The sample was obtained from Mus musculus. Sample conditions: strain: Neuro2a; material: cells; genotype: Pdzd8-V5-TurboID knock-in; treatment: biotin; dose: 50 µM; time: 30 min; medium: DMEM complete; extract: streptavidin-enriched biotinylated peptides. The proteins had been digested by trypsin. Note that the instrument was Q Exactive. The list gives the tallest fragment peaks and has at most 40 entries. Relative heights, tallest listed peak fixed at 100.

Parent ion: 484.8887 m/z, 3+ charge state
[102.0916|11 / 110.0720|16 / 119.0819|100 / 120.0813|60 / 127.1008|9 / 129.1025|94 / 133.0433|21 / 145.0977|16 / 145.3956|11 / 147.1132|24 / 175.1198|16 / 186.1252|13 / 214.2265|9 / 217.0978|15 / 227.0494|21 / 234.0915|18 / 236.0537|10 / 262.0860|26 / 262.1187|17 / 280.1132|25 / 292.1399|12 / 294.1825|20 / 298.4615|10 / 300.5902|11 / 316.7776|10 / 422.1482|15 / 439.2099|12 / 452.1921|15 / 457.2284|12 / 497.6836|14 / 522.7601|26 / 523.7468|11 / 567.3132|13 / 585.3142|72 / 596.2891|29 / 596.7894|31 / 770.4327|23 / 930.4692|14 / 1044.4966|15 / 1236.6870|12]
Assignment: TC[Carbamidomethyl]FNC[Carbamidomethyl]GKPGHFK
Confidence: almost certain
Chemical formula: C63H93N19O17S2
Monoisotopic mass: 1451.6438 Da
Taxon: Mus musculus
Neutral mass: 1451.644 Da
Fragment annotation:
[102.0916|11 ? / 110.0720|16 immonium H / 119.0819|100 ? / 120.0813|60 immonium F / 127.1008|9 ? / 129.1025|94 y1-H2O / 133.0433|21 immonium C(cam) / 145.0977|16 ? / 145.3956|11 ? / 147.1132|24 y1 / 175.1198|16 ? / 186.1252|13 ? / 214.2265|9 ? / 217.0978|15 ? / 227.0494|21 ? / 234.0915|18 a2 / 236.0537|10 ? / 262.0860|26 b2 / 262.1187|17 ? / 280.1132|25 ? / 292.1399|12 internal PGH / 294.1825|20 y2 / 298.4615|10 ? / 300.5902|11 ? / 316.7776|10 ? / 422.1482|15 internal C[Carbamidomethyl]FN / 439.2099|12 internal PGHF / 452.1921|15 ? / 457.2284|12 y8-NH3^2+ / 497.6836|14 ? / 522.7601|26 y9^2+ / 523.7468|11 ? / 567.3132|13 ? / 585.3142|72 y5 / 596.2891|29 y10^2+ / 596.7894|31 y10^2+ iso1 / 770.4327|23 y7 / 930.4692|14 y8 / 1044.4966|15 y9 / 1236.6870|12 ?]